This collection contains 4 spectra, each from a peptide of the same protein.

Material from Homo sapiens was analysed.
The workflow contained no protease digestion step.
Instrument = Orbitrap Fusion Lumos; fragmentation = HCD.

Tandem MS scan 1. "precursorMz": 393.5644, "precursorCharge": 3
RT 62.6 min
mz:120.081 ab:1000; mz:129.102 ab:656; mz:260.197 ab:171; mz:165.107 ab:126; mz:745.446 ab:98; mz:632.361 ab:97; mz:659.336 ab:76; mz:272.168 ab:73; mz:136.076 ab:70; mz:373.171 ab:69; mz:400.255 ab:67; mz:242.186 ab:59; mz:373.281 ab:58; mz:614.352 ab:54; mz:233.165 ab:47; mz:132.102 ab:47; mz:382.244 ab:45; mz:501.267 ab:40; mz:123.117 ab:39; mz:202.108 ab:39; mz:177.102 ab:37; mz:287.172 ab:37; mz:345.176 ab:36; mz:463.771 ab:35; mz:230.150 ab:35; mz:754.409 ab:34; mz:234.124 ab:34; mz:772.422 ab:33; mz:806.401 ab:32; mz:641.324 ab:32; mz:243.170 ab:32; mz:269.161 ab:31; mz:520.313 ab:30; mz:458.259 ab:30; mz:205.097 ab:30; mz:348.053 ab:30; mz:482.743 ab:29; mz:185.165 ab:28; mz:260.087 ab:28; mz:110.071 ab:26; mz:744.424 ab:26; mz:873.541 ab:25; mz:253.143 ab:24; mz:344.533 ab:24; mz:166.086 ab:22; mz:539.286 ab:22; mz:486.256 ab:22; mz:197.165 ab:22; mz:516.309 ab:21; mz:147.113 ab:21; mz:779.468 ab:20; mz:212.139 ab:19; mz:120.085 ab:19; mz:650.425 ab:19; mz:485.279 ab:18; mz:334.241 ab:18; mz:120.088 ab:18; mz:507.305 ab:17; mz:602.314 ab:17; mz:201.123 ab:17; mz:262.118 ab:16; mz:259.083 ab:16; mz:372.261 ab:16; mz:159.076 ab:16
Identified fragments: y1 = 132.102; y2 = 260.197; y3 = 373.281; y6 = 632.361; y7 = 745.446; y8 = 873.541; y10^2 = 516.309; b2 = 205.097; b8 = 806.401; y2-H2O = 242.186; y2-NH3 = 243.170; y6-H2O = 614.352; y10-H2O^2 = 507.305; a2 = 177.102; int. GT = 159.076; int. TK-H2O = 212.139; int. TK = 230.150; int. GSD = 260.087; int. GTK-H2O = 269.161; int. GTK = 287.172; int. LGSD = 373.171; int. GTKL = 400.255; immonium F = 120.081
Call: FGTKLGSDIKL (0.99)

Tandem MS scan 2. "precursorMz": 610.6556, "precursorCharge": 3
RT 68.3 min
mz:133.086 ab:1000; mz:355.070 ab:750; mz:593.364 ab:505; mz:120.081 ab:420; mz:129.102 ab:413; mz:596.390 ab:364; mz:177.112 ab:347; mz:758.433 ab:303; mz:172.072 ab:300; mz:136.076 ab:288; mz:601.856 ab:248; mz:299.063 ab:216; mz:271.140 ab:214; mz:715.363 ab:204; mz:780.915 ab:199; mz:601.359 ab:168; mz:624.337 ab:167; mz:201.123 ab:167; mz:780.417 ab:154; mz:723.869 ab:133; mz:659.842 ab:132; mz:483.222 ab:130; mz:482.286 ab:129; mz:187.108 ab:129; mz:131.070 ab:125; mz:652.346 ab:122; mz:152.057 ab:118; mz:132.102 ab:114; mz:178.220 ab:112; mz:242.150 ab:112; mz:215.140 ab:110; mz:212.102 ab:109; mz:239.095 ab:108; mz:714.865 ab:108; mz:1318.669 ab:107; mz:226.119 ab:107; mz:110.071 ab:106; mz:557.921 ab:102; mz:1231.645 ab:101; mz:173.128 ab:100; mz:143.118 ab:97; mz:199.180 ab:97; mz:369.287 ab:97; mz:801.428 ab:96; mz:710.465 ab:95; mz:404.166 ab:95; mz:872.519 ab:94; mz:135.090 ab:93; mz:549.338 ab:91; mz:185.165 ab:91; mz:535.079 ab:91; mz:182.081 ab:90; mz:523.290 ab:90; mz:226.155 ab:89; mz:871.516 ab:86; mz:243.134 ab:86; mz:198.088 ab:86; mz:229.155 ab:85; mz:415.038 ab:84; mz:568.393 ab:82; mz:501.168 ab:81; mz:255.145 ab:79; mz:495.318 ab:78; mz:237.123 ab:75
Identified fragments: y2 = 255.145; y4 = 482.286; y6 = 758.433; y7 = 871.516; y11 = 1231.645; y12 = 1318.669; y12^2 = 659.842; y13^2 = 723.869; y14^2 = 780.417; b2 = 172.072; b3 = 271.140; y13-H2O^2 = 714.865; y13-NH3^2 = 715.363; immonium H = 110.071; immonium Y = 136.076; y14^2 13C = 780.915; y7 13C = 872.519
Call: GNVLQSSSDAIYLARHV (0.99)

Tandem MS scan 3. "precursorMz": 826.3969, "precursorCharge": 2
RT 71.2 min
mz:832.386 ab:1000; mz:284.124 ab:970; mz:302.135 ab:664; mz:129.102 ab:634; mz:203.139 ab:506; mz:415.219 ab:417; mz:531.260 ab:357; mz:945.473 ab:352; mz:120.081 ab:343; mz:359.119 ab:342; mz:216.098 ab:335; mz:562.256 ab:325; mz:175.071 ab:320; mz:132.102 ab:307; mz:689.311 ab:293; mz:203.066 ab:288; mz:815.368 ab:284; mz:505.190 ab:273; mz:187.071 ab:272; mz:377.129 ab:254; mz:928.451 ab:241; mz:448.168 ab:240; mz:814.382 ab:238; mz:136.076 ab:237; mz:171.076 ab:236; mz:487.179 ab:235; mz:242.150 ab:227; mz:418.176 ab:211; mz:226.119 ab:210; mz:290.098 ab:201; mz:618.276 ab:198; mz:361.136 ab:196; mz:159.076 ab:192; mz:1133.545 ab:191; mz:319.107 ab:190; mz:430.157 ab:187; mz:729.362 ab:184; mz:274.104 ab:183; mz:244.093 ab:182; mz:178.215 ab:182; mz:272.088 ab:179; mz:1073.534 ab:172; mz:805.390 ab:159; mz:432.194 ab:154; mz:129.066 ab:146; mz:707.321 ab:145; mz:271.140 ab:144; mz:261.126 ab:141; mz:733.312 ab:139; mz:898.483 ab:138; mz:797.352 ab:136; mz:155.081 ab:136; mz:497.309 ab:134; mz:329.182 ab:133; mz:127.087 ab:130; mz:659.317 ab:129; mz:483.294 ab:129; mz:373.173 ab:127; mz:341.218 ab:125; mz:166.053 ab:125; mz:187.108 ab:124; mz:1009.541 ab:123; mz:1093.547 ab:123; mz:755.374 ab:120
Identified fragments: y1 = 132.102; y2 = 203.139; y7 = 707.321; b2 = 203.066; b3 = 302.135; b4 = 415.219; b5 = 562.256; b7 = 733.312; b8 = 832.386; b9 = 945.473; b10 = 1073.534; y7-H2O = 689.311; b3-H2O = 284.124; b8-H2O = 814.382; b8-NH3 = 815.368; b9-NH3 = 928.451; a2 = 175.071; int. DA-CO = 159.076; int. DA = 187.071; int. SV = 187.108; int. QS = 216.098; int. LQ = 242.150; int. IM[+15.9949] = 261.126; int. GNV = 271.140; int. SSD-H2O = 272.088; int. SDA = 274.104; int. SSD = 290.098; int. M[+15.9949]GN = 319.107; int. LQS = 329.182; int. VLQ = 341.218; int. SSDA = 361.136; int. SSSD = 377.129; int. M[+15.9949]GNV = 418.176; int. IM[+15.9949]GN = 432.194
Call: DSVIM[+15.9949]GNVLQSSSDAI (0.99)

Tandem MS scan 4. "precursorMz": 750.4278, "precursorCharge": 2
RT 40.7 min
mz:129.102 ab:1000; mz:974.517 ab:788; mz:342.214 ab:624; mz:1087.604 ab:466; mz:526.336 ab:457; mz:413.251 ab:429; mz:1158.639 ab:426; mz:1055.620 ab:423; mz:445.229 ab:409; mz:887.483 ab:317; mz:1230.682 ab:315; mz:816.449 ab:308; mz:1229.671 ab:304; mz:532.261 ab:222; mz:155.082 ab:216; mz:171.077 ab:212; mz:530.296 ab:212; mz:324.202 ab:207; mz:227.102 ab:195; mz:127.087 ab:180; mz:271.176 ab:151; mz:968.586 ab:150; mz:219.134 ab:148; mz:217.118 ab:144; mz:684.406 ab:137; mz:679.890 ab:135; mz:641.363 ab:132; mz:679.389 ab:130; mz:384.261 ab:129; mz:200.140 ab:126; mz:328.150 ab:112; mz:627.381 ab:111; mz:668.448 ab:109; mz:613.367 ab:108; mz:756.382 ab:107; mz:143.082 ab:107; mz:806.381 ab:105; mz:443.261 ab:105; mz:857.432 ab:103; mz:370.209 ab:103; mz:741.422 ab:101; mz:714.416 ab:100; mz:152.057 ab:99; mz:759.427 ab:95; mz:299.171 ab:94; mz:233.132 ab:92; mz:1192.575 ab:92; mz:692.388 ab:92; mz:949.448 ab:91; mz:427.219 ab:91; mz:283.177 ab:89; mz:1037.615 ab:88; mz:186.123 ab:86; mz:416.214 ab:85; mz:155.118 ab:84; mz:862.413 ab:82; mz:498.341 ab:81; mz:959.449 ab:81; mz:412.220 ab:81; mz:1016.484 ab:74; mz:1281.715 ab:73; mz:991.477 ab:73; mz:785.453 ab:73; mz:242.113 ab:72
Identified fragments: y2 = 219.134; y4 = 445.229; y5 = 532.261; y7 = 759.427; y8 = 816.449; y9 = 887.483; y10 = 974.517; y11 = 1087.604; y12 = 1158.639; y13 = 1229.671; y14^2 = 679.389; b2 = 143.082; b3 = 271.176; b4 = 342.214; b5 = 413.251; b6 = 526.336; b7 = 613.367; b8 = 684.406; b9 = 741.422; b11 = 968.586; b12 = 1055.620; b14 = 1281.715; b14^2 = 641.363; y4-H2O = 427.219; b4-H2O = 324.202; b12-H2O = 1037.615; a6 = 498.341; int. GK = 186.123; int. AK = 200.140; int. PE = 227.102; int. PET = 328.150; int. KAAL = 384.261; y14^2 13C = 679.890; y13 13C = 1230.682
Call: AAKAALSAGKVSPETV (0.99)

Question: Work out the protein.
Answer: 3-ketoacyl-CoA thiolase, mitochondrial (ACAA2, P42765).

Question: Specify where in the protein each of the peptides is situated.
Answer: AAKAALSAGKVSPETV (36-51), DSVIMGNVLQSSSDAI (52-67), GNVLQSSSDAIYLARHV (57-73), FGTKLGSDIKL (134-144).

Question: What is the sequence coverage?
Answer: That is 49 of 397 residues, so 12%.